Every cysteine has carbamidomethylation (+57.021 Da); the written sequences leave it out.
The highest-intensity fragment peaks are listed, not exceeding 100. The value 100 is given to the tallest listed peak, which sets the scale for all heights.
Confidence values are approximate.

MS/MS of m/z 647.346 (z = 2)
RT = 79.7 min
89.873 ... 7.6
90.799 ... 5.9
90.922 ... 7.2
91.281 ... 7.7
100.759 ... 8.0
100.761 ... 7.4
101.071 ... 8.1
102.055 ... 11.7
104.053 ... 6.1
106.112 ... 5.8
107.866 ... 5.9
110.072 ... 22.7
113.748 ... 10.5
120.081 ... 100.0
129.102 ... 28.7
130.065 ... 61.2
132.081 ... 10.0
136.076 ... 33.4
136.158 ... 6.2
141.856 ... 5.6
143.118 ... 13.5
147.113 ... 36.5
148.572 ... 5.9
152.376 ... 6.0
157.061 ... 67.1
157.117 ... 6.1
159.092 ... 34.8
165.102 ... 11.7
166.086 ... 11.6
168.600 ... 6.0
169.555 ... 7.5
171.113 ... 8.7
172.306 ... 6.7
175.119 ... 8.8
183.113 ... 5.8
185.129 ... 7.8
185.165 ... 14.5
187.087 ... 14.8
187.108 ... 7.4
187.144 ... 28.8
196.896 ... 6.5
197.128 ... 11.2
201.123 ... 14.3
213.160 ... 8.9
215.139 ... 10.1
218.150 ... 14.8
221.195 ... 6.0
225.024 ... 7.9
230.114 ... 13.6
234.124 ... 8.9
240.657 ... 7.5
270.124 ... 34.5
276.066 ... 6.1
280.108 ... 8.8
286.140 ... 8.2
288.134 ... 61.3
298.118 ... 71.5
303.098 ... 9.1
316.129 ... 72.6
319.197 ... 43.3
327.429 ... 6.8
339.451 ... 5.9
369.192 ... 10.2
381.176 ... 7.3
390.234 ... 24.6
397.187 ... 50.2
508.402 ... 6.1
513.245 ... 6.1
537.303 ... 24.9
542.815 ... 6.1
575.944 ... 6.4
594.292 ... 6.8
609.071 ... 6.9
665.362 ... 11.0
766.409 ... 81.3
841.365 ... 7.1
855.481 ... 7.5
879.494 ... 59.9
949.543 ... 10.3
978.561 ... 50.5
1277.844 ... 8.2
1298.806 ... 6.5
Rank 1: EWVITQFATAK, 0.99
Modifications: none
Elemental formula: C61H92N14O17
Intensity explained: 59%
Cleavages seen: 9 of 10
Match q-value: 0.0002
Observed mass: 1292.677 Da
Residues whose order the peaks leave open: E1-W2
Labelled peaks: y1 at 147.113; y2 at 218.150; y3 at 319.197; y4 at 390.234; y5 at 537.303; y6 at 665.362; y7 at 766.409; y8 at 879.494; y9 at 978.561; b2 at 316.129; y1-18 at 129.102; y2-17 at 201.123; b2-18 at 298.118; b3-18 at 397.187; a1 at 102.055; a2 at 288.134; int VI-28 at 185.165; int IT-28 at 187.144; int IT-18 at 197.128; int VI at 213.160; int IT at 215.139; int TQ at 230.114; imm Q at 101.071; imm F at 120.081; imm W at 159.092

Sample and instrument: Digestion was done with trypsin. Acquired on Q Exactive.